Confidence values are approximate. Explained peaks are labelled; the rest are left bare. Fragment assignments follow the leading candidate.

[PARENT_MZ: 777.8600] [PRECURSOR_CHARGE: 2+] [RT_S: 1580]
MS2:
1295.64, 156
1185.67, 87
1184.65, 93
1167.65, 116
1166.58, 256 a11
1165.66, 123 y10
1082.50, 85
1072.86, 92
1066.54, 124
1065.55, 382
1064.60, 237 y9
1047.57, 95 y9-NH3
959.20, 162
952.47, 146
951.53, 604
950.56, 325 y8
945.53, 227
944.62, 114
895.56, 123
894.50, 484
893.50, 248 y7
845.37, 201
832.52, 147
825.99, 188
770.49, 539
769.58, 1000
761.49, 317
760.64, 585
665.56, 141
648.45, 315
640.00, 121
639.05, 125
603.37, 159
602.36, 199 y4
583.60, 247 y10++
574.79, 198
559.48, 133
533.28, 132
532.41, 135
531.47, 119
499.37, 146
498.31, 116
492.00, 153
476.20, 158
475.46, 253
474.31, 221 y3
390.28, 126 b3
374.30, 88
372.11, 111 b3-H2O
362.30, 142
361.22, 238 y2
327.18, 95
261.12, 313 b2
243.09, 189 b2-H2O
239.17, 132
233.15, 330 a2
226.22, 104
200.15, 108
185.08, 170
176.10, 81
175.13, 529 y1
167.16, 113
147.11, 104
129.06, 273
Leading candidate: EMETNGPGHQLWR
Assignment confidence: 0.99
Other contenders: none close
Modified residues: none
Monoisotopic mass: 1553.7045 Da
Mass error: +0.6 ppm
Share of listed intensity explained: 28%
From protein: Serine/threonine-protein kinase ATR (ATR, Q13535)
Protein positions: 1432-1444
Neutral mass: 1553.705 Da
Order not shown by the fragments: E1-M2, P7-H9

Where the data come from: Taxonomy: Homo sapiens. Recorded for this sample: strain: HEK; material: cell lysate; extract: GFP-Trap immunoprecipitation, on-bead trypsin/LysC digest; time: 2 days after transfection. The peptides come from proteins digested with trypsin. Instrument = Orbitrap Fusion; fragmentation = HCD. The fragment scans are low resolution (about ±0.5 m/z).